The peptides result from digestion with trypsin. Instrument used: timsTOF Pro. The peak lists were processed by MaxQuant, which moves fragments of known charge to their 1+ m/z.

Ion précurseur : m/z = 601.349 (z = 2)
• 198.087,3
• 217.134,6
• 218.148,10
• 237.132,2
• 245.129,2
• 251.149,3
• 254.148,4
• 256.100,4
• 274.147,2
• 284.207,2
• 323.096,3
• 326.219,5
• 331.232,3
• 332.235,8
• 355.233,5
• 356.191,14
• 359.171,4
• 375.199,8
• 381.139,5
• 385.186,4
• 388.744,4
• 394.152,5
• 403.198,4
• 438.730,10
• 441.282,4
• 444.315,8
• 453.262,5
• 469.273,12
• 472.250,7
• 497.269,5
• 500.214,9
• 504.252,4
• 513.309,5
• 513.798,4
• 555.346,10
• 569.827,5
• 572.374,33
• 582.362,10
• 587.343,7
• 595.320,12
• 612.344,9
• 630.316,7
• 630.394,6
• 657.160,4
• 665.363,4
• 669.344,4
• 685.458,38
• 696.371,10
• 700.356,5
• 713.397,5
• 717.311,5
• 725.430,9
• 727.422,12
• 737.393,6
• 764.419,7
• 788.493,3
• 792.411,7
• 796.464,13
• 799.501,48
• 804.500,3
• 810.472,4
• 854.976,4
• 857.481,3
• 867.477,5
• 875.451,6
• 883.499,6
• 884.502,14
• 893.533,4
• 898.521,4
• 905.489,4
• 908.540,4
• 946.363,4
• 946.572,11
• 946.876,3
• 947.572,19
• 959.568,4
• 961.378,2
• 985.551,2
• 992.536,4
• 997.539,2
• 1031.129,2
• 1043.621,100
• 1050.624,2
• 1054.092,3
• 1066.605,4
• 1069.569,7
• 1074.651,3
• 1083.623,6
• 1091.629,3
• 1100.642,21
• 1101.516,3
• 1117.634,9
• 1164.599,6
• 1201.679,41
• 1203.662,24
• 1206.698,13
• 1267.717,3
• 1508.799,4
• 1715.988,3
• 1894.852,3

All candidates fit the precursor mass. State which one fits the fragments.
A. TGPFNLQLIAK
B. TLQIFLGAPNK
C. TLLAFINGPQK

A; TGPFNLQLIAK. Matched ions (b and y): 11 for A, 1 for B and 1 for C.

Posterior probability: 99%
Fragment matches:
1043.621 y9
799.501 y7
685.458 y6
572.374 y5
1100.642 y10
356.191 internal NLQ
469.273 internal NLQL
946.572 y8
555.346 y5-NH3
218.148 y2
500.214 b5-NH3
444.315 y4
375.199 a4
630.316 b6
472.250 internal PFNL
1083.623 y10-NH3
355.233 internal LQL
713.397 internal PFNLQL
513.798 y9-NH3^2
403.198 b4
359.171 internal PFN
385.186 b4-H2O
331.232 y3